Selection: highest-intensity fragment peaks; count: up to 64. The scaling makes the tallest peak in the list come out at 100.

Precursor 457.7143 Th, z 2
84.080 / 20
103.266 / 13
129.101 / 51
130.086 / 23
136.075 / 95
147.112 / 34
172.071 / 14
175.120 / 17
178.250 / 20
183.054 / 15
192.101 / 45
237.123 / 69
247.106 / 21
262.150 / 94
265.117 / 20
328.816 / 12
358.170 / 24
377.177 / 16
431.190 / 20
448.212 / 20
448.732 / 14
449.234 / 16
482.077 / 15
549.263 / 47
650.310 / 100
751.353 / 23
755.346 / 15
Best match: YTTTADSR
Probability correct: 99%
Next best: none
Monoisotopic mass: 913.4141 Da
Error: -0.1 ppm
Matched intensity: 62%
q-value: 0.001
Precursor neutral mass: 913.414 Da
Stretches of unproven order: none
Fragment annotation:
84.080 / 20 (?)
103.266 / 13 (?)
129.101 / 51 (?)
130.086 / 23 (?)
136.075 / 95 (immonium Y)
147.112 / 34 (?)
172.071 / 14 (?)
175.120 / 17 (y1)
178.250 / 20 (?)
183.054 / 15 (?)
192.101 / 45 (?)
237.123 / 69 (a2)
247.106 / 21 (b2-H2O)
262.150 / 94 (y2)
265.117 / 20 (b2)
328.816 / 12 (?)
358.170 / 24 (?)
377.177 / 16 (y3)
431.190 / 20 (y4-NH3)
448.212 / 20 (y4)
448.732 / 14 (?)
449.234 / 16 (?)
482.077 / 15 (?)
549.263 / 47 (y5)
650.310 / 100 (y6)
751.353 / 23 (y7)
755.346 / 15 (?)

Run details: Sample details: organism: Saccharomyces cerevisiae. Proteolysis was carried out with trypsin. Fragmentation mode: HCD.